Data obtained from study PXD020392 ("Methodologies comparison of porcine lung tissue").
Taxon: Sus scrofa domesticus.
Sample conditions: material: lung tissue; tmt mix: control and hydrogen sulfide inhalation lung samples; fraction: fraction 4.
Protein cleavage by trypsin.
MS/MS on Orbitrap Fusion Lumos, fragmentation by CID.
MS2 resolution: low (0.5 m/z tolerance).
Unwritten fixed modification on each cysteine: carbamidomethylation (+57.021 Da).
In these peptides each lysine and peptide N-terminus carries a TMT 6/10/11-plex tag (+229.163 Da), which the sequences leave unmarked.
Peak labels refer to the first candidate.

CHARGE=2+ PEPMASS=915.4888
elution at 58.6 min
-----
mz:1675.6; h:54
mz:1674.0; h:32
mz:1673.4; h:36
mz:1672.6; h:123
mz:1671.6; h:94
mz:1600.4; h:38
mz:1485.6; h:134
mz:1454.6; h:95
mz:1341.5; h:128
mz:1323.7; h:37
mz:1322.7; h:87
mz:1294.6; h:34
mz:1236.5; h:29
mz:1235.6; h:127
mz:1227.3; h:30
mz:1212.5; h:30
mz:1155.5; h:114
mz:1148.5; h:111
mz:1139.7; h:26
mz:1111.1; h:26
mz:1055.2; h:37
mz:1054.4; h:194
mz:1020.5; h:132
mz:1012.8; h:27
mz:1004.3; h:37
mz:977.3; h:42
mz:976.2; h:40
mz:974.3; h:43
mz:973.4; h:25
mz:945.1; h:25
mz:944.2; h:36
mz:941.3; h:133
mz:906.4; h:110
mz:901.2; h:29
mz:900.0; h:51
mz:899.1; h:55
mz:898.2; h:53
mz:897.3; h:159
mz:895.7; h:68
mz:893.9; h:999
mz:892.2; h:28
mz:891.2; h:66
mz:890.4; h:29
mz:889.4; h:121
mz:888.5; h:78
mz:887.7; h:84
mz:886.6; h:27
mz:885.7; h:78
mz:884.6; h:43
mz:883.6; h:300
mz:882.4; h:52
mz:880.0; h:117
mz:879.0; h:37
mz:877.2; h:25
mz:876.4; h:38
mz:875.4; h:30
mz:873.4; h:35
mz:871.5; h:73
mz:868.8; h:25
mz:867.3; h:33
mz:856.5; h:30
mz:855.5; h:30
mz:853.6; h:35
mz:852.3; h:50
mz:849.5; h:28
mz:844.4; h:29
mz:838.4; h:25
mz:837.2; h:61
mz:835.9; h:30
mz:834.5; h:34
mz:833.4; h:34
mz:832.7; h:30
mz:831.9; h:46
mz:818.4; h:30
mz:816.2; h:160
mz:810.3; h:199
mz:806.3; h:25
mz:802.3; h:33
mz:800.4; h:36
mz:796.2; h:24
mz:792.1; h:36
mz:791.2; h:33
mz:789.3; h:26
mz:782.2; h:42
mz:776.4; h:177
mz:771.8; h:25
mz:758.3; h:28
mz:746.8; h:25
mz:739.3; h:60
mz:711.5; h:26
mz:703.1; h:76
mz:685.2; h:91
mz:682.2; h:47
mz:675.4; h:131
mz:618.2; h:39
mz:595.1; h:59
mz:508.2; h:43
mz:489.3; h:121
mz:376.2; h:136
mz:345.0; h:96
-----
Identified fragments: 376.2: y1, 489.3: y2, 675.4: y4, 776.4: y5, 889.4: y6, 1020.5: y7, 1148.5: y9, 1235.6: y10, 1322.7: y11, 1485.6: y12, 345.0: b1, 508.2: b2, 682.2: b4, 739.3: b5, 810.3: b6, 941.3: b7, 1054.4: b8, 1155.5: b9, 1212.5: b10, 1341.5: b11, 1454.6: b12, 758.3: y5-H2O, 871.5: y6-H2O, 906.4: p-H2O++, 890.4: y6 isotope, 1055.2: b8 isotope, 1236.5: y10 isotope
Shortlist:
1) DYSSGAMLTGELK [firm]
Chemical formula: C74[13C]8H134N16[15N]2O26S
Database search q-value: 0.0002
Observed mass: 1828.963 Da
Order not fixed by the main ion series: none